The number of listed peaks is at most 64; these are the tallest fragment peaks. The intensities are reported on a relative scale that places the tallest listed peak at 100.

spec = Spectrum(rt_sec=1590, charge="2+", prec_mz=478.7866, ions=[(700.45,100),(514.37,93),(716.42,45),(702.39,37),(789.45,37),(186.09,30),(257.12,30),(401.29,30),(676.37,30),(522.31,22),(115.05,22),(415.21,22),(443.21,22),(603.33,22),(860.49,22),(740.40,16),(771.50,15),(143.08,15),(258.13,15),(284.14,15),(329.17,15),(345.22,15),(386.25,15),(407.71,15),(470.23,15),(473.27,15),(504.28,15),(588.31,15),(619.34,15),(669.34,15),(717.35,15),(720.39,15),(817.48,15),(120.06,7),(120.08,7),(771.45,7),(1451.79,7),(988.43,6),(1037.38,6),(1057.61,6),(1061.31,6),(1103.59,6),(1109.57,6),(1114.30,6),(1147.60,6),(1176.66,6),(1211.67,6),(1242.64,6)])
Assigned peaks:
y3 +ILR: 401.29
y4 +I: 514.37
y5 +W: 700.45
y6 +A: 771.50
y6^2+: 386.25
b2 +GG: 115.05
b4 +AA: 257.12
b5 +W: 443.21
a5: 415.21
Interpretation: GGAAWIILR, 0.99
Modifications: none; Matched intensity: 37%; Cleavages seen: 5 of 8; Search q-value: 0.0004; Stretches of unproven order: I7-R9

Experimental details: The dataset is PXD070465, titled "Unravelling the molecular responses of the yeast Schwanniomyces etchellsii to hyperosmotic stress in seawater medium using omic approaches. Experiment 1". Recorded for this sample: organism: Schwanniomyces etchellsii; strain: CECT 11406; material: yeast cells. Digestion protease: trypsin. Acquisition was done on TripleTOF 6600+.